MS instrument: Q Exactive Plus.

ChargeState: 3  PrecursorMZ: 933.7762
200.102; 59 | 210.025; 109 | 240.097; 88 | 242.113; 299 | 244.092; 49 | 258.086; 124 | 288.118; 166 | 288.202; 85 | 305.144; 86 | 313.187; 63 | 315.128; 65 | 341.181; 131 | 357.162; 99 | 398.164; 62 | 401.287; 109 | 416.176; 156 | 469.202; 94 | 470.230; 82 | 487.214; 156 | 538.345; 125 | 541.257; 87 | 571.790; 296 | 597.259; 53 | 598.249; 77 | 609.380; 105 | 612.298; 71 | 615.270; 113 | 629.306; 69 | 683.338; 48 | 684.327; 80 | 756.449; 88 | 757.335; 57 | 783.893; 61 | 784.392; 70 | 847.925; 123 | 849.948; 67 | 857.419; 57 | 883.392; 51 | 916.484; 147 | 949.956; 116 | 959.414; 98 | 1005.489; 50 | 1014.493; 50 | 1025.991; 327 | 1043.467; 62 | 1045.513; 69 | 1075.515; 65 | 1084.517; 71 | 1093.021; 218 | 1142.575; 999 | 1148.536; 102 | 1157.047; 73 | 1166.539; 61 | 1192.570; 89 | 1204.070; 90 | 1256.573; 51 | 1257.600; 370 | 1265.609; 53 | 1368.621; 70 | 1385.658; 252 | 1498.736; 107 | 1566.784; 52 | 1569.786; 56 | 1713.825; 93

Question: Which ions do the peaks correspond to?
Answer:
mz,ion
288.202,y_2 +LR
401.287,y_3 +L
538.345,y_4 +H
609.380,y_5 +A
756.449,y_6 +F
916.484,y_7 +C[Carbamidomethyl]
1045.513,y_8 +E
1142.575,y_9 +P
571.790,y_9^2
1257.600,y_10 +D
629.306,y_10^2
1385.658,y_11 +Q
1498.736,y_12 +L
1569.786,y_13 +A
1713.825,y_15 +GS
857.419,y_15^2
949.956,y_17^2 +GQ
1093.021,y_20^2 +GTQ
1157.047,y_21^2 +Q
1192.570,y_22^2 +A
288.118,b_3 +TGE
416.176,b_4 +Q
487.214,b_5 +A
615.270,b_6 +Q
1368.621,y_11-17
684.327,y_11-18^2
1084.517,y_20-17^2
1148.536,y_21-17^2
398.164,b_4-18
469.202,b_5-18
597.259,b_6-18
598.249,b_6-17
883.392,b_9-18
200.102,QA internal
244.092,QD internal
313.187,ALQ internal
315.128,GEQ internal

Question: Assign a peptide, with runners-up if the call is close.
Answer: TGEQAQGTQGQGSALQDPEC[Carbamidomethyl]FAHLLR [confident, 99%]